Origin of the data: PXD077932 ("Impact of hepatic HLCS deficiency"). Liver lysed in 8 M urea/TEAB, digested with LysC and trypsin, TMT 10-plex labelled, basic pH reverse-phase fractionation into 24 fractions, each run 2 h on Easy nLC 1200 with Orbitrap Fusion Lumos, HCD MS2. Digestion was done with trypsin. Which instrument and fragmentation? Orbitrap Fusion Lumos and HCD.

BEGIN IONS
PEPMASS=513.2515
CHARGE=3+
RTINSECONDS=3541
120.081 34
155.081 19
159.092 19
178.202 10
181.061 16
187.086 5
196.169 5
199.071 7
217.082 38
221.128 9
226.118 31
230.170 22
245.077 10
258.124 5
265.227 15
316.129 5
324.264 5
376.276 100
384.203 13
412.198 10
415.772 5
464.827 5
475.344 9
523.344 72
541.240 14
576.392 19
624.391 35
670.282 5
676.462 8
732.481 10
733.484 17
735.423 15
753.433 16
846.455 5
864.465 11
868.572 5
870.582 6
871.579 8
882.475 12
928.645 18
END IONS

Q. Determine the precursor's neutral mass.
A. Neutral mass: 1536.733 Da; formula: (m/z − 1.00728) × 3.

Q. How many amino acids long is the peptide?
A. Length: 11 residues.

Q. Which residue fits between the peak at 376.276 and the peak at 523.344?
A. Peak-to-peak difference 147.068; matches phenylalanine (F), residue mass 147.068.

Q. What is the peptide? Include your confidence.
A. DEPGAWEETFK[+229.1629] (0.99)

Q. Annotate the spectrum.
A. 120.081 -> imm F | 155.081 -> internal-PG | 159.092 -> imm W | 217.082 -> a2 | 226.118 -> internal-PGA | 230.170 -> whole tag | 245.077 -> b2 | 258.124 -> internal-AW | 316.129 -> internal-WE | 376.276 -> y1 | 412.198 -> internal-PGAW | 523.344 -> y2 | 541.240 -> internal-PGAWE | 624.391 -> y3 | 670.282 -> internal-PGAWEE | 735.423 -> y4-H2O | 753.433 -> y4 | 864.465 -> y5-H2O | 882.475 -> y5

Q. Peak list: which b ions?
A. b2.

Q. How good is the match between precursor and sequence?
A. Calculated m/z 513.2506 implies an error of +1.8 ppm.